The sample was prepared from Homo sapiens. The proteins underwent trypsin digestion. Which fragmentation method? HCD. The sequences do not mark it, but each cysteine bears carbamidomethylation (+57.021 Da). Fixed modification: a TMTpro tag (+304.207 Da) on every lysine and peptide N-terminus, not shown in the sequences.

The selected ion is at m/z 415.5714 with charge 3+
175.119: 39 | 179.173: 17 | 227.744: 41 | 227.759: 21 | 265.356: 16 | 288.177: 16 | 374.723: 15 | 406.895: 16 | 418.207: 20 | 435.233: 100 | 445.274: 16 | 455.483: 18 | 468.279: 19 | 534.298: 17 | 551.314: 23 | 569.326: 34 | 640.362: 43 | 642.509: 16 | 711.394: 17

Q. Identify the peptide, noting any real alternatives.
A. YTAAVPYR, probability 0.99

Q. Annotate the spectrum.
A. 175.119 y1; 418.207 y3-NH3; 435.233 y3; 468.279 b1; 534.298 y4; 551.314 b2-H2O; 569.326 b2; 640.362 b3; 711.394 b4